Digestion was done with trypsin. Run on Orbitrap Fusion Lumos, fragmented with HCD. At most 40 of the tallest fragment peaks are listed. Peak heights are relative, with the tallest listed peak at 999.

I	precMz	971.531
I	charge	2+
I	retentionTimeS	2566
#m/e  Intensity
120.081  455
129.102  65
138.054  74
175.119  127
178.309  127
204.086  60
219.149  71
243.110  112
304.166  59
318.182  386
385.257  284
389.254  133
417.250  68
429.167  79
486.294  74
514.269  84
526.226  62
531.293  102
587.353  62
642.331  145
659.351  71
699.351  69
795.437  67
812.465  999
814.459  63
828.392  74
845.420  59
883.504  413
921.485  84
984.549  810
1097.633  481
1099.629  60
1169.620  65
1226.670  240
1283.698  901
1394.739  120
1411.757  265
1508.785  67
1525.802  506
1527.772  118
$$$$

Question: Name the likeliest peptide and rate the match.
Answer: LGFVNQGEITAPQTTPIR (confidence 0.90)

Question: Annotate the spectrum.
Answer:
y7+	812.465
y12+	1283.698
y9+	984.549
y14+	1525.802
y10+	1097.633
F immonium	120.081
y8+	883.504
b3+	318.182
y3+	385.257
y13+	1411.757
y11+	1226.670
b6-NH3+	642.331
a4+	389.254
y1+	175.119
y13-NH3+	1394.739
internal-NQ	243.110
b5+	531.293
b5-NH3+	514.269
b8-NH3+	828.392
b6+	659.351
b7-NH3+	699.351
b4+	417.250
y7-NH3+	795.437
y14-NH3+	1508.785
y5+	587.353
internal-GFV	304.166
b8+	845.420

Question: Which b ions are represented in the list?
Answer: b3, b4, b5, b6 and b8.